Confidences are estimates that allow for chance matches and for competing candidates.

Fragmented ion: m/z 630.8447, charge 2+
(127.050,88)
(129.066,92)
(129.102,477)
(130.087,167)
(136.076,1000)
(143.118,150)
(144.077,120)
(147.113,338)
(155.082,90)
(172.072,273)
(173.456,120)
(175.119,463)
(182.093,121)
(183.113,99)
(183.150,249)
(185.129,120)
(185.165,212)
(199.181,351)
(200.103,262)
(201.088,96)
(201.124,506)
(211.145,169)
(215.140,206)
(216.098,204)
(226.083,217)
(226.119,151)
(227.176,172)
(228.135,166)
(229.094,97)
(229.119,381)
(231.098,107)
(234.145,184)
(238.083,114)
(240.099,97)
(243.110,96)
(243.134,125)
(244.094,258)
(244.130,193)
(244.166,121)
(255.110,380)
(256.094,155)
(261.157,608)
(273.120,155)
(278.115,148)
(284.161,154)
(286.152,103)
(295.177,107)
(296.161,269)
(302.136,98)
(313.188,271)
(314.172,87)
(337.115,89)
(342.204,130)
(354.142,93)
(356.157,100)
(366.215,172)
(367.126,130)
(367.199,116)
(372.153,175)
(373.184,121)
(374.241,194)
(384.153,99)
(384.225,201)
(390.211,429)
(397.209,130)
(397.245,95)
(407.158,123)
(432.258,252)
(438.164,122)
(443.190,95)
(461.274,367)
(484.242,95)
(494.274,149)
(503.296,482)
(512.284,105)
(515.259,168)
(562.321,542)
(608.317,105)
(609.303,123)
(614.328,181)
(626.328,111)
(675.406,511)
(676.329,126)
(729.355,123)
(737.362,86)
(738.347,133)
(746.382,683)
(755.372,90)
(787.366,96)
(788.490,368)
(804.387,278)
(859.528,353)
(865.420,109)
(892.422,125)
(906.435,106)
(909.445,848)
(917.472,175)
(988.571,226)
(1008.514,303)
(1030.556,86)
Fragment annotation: 147.113 -> y1 +K; 261.157 -> y2 +N; 374.241 -> y3 +I; 461.274 -> y4 +S; 562.321 -> y5 +T; 675.406 -> y6 +L; 788.490 -> y7 +L; 859.528 -> y8 +A; 988.571 -> y9 +E; 172.072 -> b2 +NG; 273.120 -> b3 +T; 129.102 -> y1-H2O; 130.087 -> y1-NH3; 244.130 -> y2-NH3; 255.110 -> b3-H2O; 256.094 -> b3-NH3; 384.153 -> b4-H2O; 144.077 -> a2; 296.161 -> EAL-H2O internal; 302.136 -> TEA internal; 314.172 -> EAL internal
Candidates, best first:
* NGTEALLTSINK (confidence 99%)
Calculated mass: 1259.6721 Da
Error: +2.2 ppm
Bonds covered: 10 of 11
From protein: Phosphate/phosphite/phosphonate ABC transporter, periplasmic binding protein (phnD, D5RCG2)
Residues: 98-109
Residues whose order the peaks leave open: N1-G2
Likely co-fragmented peptide: QALAQNEQVYNELSQR, 3+, precursor 630.98. Ions: 175.119 -> y1; 200.103 -> b2; 313.188 -> b3; 384.225 -> b4; 390.211 -> y3; 503.296 -> y4; 512.284 -> b5; 626.328 -> b6; 746.382 -> y6; 755.372 -> b7; 909.445 -> y7; 1008.514 -> y8

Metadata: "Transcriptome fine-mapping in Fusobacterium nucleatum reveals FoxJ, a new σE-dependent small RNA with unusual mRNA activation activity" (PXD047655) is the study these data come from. Biological source: Fusobacterium nucleatum subsp. nucleatum ATCC 23726. Digest: trypsin. Fragment spectra were generated by HCD and measured on Orbitrap Fusion.